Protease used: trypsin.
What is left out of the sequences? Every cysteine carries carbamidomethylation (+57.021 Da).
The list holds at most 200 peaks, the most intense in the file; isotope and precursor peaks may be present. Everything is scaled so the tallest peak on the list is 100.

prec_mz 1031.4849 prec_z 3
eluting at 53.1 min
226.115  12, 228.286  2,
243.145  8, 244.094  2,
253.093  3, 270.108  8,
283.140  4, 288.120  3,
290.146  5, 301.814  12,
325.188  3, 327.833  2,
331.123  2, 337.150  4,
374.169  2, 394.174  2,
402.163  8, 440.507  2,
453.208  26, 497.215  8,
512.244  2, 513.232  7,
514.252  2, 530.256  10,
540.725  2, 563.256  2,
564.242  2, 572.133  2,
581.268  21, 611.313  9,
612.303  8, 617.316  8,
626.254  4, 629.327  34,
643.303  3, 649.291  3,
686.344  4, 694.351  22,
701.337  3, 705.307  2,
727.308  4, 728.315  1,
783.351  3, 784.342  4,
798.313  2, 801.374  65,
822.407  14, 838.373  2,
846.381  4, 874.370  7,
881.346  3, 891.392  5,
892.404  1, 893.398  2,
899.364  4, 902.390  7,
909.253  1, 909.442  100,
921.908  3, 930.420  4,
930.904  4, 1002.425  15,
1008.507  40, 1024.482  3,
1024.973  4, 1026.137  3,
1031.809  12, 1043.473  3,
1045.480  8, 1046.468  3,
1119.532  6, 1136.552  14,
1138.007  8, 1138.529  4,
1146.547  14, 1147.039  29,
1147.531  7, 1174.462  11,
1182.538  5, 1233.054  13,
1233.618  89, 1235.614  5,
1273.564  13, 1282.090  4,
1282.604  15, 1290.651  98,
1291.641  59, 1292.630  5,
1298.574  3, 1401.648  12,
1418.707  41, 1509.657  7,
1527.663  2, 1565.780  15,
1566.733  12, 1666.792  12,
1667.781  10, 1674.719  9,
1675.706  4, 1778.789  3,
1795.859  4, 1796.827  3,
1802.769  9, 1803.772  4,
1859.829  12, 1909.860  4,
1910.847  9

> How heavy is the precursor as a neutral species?
By the relation M = (m/z − 1.00728) × 3, M is 3091.433 Da.

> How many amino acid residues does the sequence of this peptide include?
Residue count: 27.

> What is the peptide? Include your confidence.
ASENKVGDPFHDETFQGPQVSQLQYDR
Estimated probability: 0.99

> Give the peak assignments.
243.145 is internal-NK | 244.094 is internal-EN | 253.093 is internal-HD | 270.108 is b3-H2O | 283.140 is internal-QGP | 288.120 is b3 | 290.146 is y2 | 325.188 is internal-PQV | 331.123 is internal-SEN | 374.169 is a4 | 402.163 is b4 | 453.208 is y3 | 497.215 is internal-DPFH | 512.244 is b5-H2O | 513.232 is b5-NH3 | 514.252 is b10-H2O(2+) | 530.256 is b5 | 563.256 is y4-H2O | 564.242 is y4-NH3 | 581.268 is y4 | 611.313 is b6-H2O | 612.303 is b6-NH3 | 617.316 is y10(2+) | 626.254 is internal-PFHDE | 629.327 is b6 | 649.291 is b12(2+) | 686.344 is b7 | 694.351 is y5 | 701.337 is y12-NH3(2+) | 705.307 is b13-NH3(2+) | 727.308 is internal-PFHDET | 728.315 is internal-PFHDET+i | 783.351 is b8-H2O | 784.342 is b8-NH3 | 801.374 is b8 | 822.407 is y6 | 893.398 is b16-NH3(2+) | 909.442 is y7 | 921.908 is b17-NH3(2+) | 930.420 is b17(2+) | 1008.507 is y8 | 1024.482 is y17(2+) | 1045.480 is b10 | 1119.532 is y9-NH3 | 1136.552 is y9 | 1138.007 is y19-NH3(2+) | 1146.547 is y19(2+) | 1147.039 is y19(2+)+i | 1147.531 is y19(2+)+2i | 1182.538 is b11 | 1233.618 is y10 | 1273.564 is y22-NH3(2+) | 1282.090 is y22(2+) | 1290.651 is y11 | 1401.648 is y12-NH3 | 1418.707 is y12 | 1509.657 is b14-H2O | 1527.663 is b14 | 1565.780 is y13 | 1666.792 is y14 | 1674.719 is b15 | 1795.859 is y15 | 1802.769 is b16 | 1803.772 is b16+i | 1859.829 is b17

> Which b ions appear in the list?
b3, b4, b5, b6, b7, b8, b10, b11, b12, b14, b15, b16 and b17.

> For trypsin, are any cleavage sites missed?
The sequence shows 1: after K5.

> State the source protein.
Aldehyde dehydrogenase (SMACR_08869, A0A8S8ZEQ2), residues 324 to 350.

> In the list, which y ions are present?
y2, y3, y4, y5, y6, y7, y8, y9, y10, y11, y12, y13, y14, y15, y17, y19 and y22.